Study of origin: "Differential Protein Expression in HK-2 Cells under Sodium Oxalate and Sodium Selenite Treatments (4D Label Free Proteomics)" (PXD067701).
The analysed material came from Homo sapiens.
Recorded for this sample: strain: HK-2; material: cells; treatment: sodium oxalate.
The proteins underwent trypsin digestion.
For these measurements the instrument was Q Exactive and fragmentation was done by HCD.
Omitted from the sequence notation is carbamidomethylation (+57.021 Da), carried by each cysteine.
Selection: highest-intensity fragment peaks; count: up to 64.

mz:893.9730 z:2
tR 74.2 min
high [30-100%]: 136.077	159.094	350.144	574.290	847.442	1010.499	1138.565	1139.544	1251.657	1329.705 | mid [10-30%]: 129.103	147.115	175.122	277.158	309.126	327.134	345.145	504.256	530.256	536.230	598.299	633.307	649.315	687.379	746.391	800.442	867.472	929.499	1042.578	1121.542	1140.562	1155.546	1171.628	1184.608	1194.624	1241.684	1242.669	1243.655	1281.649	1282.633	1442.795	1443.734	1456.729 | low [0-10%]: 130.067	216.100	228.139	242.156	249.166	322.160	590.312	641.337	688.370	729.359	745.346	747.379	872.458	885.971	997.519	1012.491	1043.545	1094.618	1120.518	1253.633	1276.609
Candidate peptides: {"ESQISAEIELLPTNDK": "99%"}
Chemical formula: C76H127N19O30
Error: +17.8 ppm
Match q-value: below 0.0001
Protein: AP-2 complex subunit mu (AP2M1, Q96CW1)
What each peak is: 574.290 [y5], 1329.705 [y12], 327.134 [b3-H2O], 345.145 [b3], 129.103 [y1-H2O], 687.379 [y6], 1242.669 [y11], 1171.628 [y10], 929.499 [y8], 1042.578 [y9], 147.115 [y1], 598.299 [b6-H2O], 1442.795 [y13], 745.346 [b7]